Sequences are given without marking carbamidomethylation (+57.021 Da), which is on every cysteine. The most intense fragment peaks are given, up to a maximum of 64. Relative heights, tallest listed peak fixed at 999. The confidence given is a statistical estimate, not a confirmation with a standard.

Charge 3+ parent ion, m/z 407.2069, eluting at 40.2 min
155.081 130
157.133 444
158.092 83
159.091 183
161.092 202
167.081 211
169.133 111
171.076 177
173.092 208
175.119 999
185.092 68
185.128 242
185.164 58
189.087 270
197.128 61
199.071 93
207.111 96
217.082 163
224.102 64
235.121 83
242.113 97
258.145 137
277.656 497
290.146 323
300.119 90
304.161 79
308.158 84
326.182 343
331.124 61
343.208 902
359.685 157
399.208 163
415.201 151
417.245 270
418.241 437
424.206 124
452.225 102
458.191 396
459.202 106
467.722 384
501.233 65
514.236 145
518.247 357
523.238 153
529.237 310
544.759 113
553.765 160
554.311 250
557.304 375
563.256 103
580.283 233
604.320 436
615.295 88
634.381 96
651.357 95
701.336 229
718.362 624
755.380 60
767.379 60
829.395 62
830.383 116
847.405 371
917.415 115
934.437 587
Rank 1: IATSENWKDR
How sure: secure
PTMs: none | Molecular formula: C52H82N16O18 | Monoisotopic mass: 1218.5993 Da | Matched intensity: 57% | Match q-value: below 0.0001 | Protein match: Single-stranded DNA-binding protein (ssb, Q5LSX7) | Taxon: Ruegeria pomeroyi | Order not fixed by the main ion series: none
Peak assignments: 155.081 is AT-H2O internal | 157.133 is a2+ | 158.092 is y1-NH3+ | 159.091 is immonium W | 161.092 is TS-CO internal | 171.076 is TS-H2O internal | 173.092 is AT internal | 175.119 is y1+ | 185.128 is b2+ | 189.087 is TS internal | 199.071 is SE-H2O internal | 217.082 is SE internal | 290.146 is y2+ | 331.124 is SEN internal | 359.685 is y5++ | 415.201 is y6-H2O++ | 418.241 is y3+ | 424.206 is y6++ | 467.722 is y7++ | 518.247 is y8++ | 544.759 is y9-H2O++ | 553.765 is y9++ | 604.320 is y4+ | 701.336 is y5-NH3+ | 718.362 is y5+ | 829.395 is y6-H2O+ | 830.383 is y6-NH3+ | 847.405 is y6+ | 917.415 is y7-NH3+ | 934.437 is y7+

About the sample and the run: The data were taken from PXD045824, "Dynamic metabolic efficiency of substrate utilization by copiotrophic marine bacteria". Species listed for the study: Alteromonas macleodii and Ruegeria pomeroyi DSS-3. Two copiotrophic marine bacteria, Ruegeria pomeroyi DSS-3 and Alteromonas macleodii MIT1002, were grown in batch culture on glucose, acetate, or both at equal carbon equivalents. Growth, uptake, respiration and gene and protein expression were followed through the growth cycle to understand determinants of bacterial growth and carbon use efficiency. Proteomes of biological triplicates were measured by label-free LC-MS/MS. Conditions of this sample: strain: DSS-3; material: cells; medium: glucose + acetate. Digested with trypsin. Measurements were performed with Orbitrap Fusion as the instrument.